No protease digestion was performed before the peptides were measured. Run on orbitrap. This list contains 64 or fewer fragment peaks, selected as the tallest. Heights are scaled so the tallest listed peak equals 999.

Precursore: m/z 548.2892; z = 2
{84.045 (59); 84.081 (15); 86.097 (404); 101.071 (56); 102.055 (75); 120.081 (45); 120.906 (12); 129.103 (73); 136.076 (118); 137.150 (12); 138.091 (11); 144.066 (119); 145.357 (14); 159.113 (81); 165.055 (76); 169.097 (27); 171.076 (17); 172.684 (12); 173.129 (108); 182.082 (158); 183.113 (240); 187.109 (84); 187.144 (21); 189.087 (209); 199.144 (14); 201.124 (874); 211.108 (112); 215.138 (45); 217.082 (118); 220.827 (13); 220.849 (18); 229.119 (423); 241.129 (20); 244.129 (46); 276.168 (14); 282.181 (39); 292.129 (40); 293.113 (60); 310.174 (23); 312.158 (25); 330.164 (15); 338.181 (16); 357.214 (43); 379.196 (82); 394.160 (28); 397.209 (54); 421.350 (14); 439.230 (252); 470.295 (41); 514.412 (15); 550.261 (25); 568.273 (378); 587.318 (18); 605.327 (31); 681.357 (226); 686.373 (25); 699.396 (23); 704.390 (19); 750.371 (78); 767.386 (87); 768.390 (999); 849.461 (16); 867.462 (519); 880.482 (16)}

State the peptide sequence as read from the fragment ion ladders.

The precursor, m/z 548.2892 with charge state 2+, has neutral mass 1094.564 Da.

y series from the C-terminal end, starting value H2O + H+ (19.018):
y1 182.082: +163.064 = Y
y2 338.181: +156.099 = R
y3 439.230: +101.049 = T
y4 568.273: +129.043 = E
y5 681.357: +113.084 = L/I
y6 768.390: +87.033 = S
y7 867.462: +99.072 = V
From the end of the y ladder to the whole peptide (MH+): 228.11 = a gap consistent with D + L/I, or E + V, or M + P

So far the sequence reads [228.11]VSLETRY, with masses in place of the unread parts. Any L could be I.

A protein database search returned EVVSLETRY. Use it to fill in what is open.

Gap 228.11 -> EV (228.111)
Whole peptide: calculated 1094.561 Da, measured 1094.564.

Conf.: 99%
Fragment assignments: 182.08 -> y1, 338.18 -> y2, 439.23 -> y3, 568.27 -> y4, 681.36 -> y5, 768.39 -> y6, 867.46 -> y7, 229.12 -> b2, 550.26 -> y4-H2O, 211.11 -> b2-H2O, 310.17 -> b3-H2O, 397.21 -> b4-H2O, 102.06 -> a1, 201.12 -> a2, 159.11 -> internal VS-CO, 169.10 -> internal VS-H2O, 187.11 -> internal VS, 199.14 -> internal VV, 312.16 -> internal SLE-H2O, 330.16 -> internal SLE, 84.05 -> E-H2O immonium, 86.10 -> L/I immonium, 136.08 -> Y immonium